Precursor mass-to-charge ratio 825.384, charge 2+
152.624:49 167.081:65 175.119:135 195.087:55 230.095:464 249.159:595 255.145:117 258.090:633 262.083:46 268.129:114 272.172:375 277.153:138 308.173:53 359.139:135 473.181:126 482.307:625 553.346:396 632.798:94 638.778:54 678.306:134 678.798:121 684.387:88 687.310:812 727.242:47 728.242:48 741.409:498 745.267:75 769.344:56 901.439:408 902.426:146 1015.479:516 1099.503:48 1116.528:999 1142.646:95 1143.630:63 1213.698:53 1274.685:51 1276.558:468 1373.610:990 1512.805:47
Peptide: LYPC[+57.0215]TNC[+57.0215]GMAPLPR (very strong, 99%)
Mods: carbamidomethylation on C4 and carbamidomethylation on C7
Molecular formula: C70H112N20O20S3
Theoretical neutral mass: 1648.7524 Da
Share of listed intensity explained: 88%
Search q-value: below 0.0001
Neutral mass: 1648.753 Da
Order not shown by the fragments: L1-Y2, P11-L12
Ions assigned:
152.624 49 none
167.081 65 none
175.119 135 y1
195.087 55 none
230.095 464 PC[+57.0215]-CO internal
249.159 595 a2
255.145 117 y2-NH3
258.090 633 PC[+57.0215] internal
262.083 46 none
268.129 114 none
272.172 375 y2
277.153 138 b2
308.173 53 none
359.139 135 PC[+57.0215]T internal
473.181 126 PC[+57.0215]TN internal
482.307 625 y4
553.346 396 y5
632.798 94 none
638.778 54 y11(2+)
678.306 134 y12-H2O(2+)
678.798 121 y12-NH3(2+)
684.387 88 y6
687.310 812 y12(2+)
727.242 47 none
728.242 48 none
741.409 498 y7
745.267 75 none
769.344 56 none
901.439 408 y8
902.426 146 none
1015.479 516 y9
1099.503 48 y10-NH3
1116.528 999 y10
1142.646 95 none
1143.630 63 none
1213.698 53 none
1274.685 51 none
1276.558 468 y11
1373.610 990 y12
1512.805 47 none

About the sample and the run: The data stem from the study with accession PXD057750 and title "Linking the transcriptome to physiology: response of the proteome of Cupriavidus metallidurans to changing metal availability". Organism of origin: Cupriavidus metallidurans CH34. Recorded for this sample: medium: Tris-buffered mineral salt medium with sodium gluconate. Protease: trypsin. Setup: Orbitrap Exploris 480, HCD.